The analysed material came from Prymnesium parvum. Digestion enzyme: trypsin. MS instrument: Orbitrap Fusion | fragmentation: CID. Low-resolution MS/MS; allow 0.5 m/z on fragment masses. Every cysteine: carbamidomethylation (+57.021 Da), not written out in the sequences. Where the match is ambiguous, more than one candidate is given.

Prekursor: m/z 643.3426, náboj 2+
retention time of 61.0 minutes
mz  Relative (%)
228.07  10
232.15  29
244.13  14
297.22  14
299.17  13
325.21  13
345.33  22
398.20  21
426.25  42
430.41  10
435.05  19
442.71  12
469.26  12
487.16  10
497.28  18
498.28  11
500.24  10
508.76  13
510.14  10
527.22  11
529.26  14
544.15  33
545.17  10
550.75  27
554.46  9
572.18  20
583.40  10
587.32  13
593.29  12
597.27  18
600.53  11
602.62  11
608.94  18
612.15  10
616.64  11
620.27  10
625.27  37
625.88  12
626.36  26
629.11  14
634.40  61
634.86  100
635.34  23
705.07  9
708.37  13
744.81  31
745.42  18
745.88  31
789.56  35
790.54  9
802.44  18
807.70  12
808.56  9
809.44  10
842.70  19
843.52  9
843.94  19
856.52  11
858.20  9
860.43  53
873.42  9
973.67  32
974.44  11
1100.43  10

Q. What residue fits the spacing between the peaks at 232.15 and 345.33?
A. A residue mass of 113.08, that of leucine or isoleucine (L/I), matches the observed gap of 113.18.

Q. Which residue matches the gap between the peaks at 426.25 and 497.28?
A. The spacing comes out at 71.03. That corresponds to alanine (A), residue mass 71.04.

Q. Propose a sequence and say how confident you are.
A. AAGLLADSNQIGR, probability 99%

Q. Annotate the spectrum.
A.
ion	m/z
y2	232.15
y3	345.33
a5	398.20
b5	426.25
b6	497.28
y10^2+	544.15
y5	587.32
parent-18^2+	634.40
y7	789.56
y7 isotope	790.54
y8	860.43
y9	973.67

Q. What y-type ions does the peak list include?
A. y2, y3, y5, y7, y8, y9 and y10.

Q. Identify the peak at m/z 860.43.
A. m/z 860.43 is assigned as y8, that is, the last 8 residues (ADSNQIGR), charge 1+.